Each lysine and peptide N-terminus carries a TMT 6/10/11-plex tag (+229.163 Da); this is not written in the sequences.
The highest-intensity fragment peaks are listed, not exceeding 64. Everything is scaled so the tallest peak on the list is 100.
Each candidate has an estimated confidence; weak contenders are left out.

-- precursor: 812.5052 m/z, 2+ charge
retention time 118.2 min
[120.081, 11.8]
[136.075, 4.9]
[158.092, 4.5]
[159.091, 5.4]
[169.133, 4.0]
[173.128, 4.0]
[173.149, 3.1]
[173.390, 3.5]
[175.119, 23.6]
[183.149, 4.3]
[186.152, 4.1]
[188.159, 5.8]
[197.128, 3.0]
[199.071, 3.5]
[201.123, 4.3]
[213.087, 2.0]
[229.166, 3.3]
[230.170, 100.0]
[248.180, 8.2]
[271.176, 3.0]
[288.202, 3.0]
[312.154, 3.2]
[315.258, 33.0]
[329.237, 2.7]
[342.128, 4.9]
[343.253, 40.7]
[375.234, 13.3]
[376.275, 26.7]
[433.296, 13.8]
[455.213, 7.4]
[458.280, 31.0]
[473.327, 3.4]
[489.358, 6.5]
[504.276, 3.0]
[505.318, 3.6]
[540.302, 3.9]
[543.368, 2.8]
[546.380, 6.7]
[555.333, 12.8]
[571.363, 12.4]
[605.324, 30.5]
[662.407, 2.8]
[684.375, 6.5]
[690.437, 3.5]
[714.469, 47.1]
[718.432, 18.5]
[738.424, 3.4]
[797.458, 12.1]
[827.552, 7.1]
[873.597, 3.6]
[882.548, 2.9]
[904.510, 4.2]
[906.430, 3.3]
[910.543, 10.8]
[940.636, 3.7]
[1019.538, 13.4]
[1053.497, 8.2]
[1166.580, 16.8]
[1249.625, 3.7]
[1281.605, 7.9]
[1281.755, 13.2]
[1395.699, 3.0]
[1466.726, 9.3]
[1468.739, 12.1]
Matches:
1. LPDELLPAIGK (almost certain, 99%)
Elemental formula: C70[13C]8H132N14[15N]2O20
Mass error: -3.3 ppm
Matched intensity: 51%
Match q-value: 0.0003
Observed mass: 1622.996 Da
Fragment annotation:
whole tag	230.17
a1+	315.26
int PDE	342.13
b1+	343.25
y1+	376.28
y2+	433.30
int PDEL	455.21
y3+	546.38
b3+	555.33
b4+	684.38
y5+	714.47
b5+	797.46
y6+	827.55
a6+	882.55
b6+	910.54
y7+	940.64
y10+	1281.76

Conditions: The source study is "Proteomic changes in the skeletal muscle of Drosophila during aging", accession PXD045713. Source organism: Drosophila melanogaster. Proteins were digested with trypsin. Spectra were acquired by HCD fragmentation; the instrument was Orbitrap Fusion.